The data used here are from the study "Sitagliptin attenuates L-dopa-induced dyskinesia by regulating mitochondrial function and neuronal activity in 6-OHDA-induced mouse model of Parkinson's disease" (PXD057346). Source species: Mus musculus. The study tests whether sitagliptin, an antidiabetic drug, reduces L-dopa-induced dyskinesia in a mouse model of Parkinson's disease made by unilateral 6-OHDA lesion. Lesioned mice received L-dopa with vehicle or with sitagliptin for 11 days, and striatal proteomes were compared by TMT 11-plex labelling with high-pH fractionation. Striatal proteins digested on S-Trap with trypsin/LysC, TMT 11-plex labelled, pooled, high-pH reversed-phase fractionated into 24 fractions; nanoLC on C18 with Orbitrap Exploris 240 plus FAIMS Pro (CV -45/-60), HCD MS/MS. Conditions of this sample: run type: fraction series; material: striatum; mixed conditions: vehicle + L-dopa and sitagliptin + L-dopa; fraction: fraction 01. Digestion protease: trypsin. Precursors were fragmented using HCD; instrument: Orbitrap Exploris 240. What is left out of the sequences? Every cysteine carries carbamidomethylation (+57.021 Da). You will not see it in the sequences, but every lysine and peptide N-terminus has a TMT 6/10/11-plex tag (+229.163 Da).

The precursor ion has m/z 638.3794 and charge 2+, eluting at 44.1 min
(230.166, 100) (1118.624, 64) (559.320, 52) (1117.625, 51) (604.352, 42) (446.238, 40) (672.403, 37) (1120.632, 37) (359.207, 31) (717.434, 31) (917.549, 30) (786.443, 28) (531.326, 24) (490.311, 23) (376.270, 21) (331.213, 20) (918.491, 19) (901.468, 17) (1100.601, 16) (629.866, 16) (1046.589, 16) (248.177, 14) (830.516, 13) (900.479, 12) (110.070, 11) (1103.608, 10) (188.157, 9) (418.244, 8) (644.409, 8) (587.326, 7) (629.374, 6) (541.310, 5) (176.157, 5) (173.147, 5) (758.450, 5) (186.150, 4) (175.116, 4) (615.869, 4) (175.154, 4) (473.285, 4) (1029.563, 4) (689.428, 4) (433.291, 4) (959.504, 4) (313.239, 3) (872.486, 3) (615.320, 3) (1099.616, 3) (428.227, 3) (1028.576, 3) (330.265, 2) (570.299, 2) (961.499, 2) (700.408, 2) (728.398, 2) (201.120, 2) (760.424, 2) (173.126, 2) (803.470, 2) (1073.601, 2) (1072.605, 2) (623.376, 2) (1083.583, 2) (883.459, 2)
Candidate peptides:
  ESLLNNK, 99%
Molecular formula: C50[13C]8H100N12[15N]2O17
Calculated monoisotopic mass: 1274.7600 Da
Bonds covered: 6 of 6
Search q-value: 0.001
Protein: Regulator of nonsense transcripts 2 (Upf2, A2AT37)
Position in protein: 15-21
Protein's organism: Mus musculus
Order not fixed by the main ion series: none
Annotation: 376.270 = y1, 490.311 = y2, 604.352 = y3, 717.434 = y4, 830.516 = y5, 917.549 = y6, 359.207 = b1, 446.238 = b2, 559.320 = b3, 672.403 = b4, 786.443 = b5, 900.479 = b6, 473.285 = y2-17, 587.326 = y3-17, 700.408 = y4-17, 428.227 = b2-18, 541.310 = b3-18, 883.459 = b6-17, 331.213 = a1, 418.244 = a2, 531.326 = a3, 644.409 = a4, 758.450 = a5, 872.486 = a6, 629.374 = prec-18^2, 629.866 = prec-17^2, 173.126 = SL-28 internal, 201.120 = SL internal, 230.166 = intact tag